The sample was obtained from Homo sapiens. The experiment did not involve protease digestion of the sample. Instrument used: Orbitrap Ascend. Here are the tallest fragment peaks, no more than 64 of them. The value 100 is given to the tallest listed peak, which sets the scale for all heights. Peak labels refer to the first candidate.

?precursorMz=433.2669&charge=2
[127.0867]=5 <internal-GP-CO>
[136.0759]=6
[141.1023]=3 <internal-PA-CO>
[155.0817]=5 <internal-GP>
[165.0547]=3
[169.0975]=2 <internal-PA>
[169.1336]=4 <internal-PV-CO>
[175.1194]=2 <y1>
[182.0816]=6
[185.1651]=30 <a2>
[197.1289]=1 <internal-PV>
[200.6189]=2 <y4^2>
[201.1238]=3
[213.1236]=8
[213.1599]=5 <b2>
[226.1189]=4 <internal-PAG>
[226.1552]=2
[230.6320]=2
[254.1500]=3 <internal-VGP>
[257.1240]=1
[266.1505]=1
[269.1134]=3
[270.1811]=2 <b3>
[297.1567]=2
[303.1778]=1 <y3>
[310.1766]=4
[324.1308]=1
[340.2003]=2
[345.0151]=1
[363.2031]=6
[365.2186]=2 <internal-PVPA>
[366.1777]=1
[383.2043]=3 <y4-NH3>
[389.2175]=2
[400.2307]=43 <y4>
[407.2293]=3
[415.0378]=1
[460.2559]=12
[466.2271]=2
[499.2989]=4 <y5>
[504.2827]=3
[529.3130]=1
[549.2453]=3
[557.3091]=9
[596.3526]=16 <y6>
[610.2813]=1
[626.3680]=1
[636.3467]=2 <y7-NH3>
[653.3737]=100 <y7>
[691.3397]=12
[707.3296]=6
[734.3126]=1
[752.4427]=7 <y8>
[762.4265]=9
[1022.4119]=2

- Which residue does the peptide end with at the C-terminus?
  Residue: arginine (R).

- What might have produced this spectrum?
  LVGPVPAGR [0.99]